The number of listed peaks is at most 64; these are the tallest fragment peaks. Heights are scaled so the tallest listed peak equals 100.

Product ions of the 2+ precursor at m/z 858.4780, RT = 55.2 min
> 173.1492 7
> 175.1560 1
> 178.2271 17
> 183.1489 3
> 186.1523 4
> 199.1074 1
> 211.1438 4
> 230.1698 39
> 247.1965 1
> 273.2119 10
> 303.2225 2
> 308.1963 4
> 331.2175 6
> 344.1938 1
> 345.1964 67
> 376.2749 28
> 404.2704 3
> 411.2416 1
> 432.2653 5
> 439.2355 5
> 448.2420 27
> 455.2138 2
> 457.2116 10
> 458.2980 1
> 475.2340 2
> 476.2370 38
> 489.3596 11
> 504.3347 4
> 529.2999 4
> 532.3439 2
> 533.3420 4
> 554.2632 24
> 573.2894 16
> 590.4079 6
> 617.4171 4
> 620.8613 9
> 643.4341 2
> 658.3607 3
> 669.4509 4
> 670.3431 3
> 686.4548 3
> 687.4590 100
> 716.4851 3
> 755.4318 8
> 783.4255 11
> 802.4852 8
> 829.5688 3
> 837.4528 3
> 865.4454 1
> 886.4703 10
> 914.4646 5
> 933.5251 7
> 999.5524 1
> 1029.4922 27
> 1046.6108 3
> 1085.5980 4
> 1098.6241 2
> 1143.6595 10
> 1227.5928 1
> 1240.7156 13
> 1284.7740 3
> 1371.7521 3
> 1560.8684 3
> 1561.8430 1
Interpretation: (+229.16)-DMPPLMDPTLK(+229.16)
Confidence: high, 99%
Alternative assignments: nothing close
Modifications: a TMT 6/10/11-plex tag on the N-terminus and a TMT 6/10/11-plex tag on K11 | Formula: C71[13C]8H132N14[15N]2O21S2 | Monoisotopic mass: 1714.9403 Da | Precursor mass error: +0.6 ppm | Explained intensity: 81% | Bonds covered: 10 of 10 | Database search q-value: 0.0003
Annotation:
m/z 183.1489: internal PL-CO
m/z 199.1074: internal PT
m/z 211.1438: internal PL
m/z 230.1698: cleaved tag
m/z 308.1963: internal PPL
m/z 345.1964: b1
m/z 376.2749: y1
m/z 439.2355: internal MPPL
m/z 448.2420: a2
m/z 457.2116: internal PLMD
m/z 476.2370: b2
m/z 489.3596: y2
m/z 554.2632: internal PPLMD
m/z 573.2894: b3
m/z 590.4079: y3
m/z 620.8613: y9++
m/z 669.4509: y4-H2O
m/z 670.3431: b4
m/z 687.4590: y4
m/z 755.4318: a5
m/z 783.4255: b5
m/z 802.4852: y5
m/z 886.4703: a6
m/z 914.4646: b6
m/z 933.5251: y6
m/z 1029.4922: b7
m/z 1046.6108: y7
m/z 1143.6595: y8
m/z 1227.5928: b9
m/z 1240.7156: y9
m/z 1371.7521: y10

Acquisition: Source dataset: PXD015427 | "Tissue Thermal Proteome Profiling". Sampled organism(s): Rattus norvegicus. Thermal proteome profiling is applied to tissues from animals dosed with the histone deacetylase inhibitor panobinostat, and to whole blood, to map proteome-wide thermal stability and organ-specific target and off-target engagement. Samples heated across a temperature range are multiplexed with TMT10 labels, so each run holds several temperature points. Protease for the digest: trypsin. MS2 spectra: HCD, acquired on Q Exactive.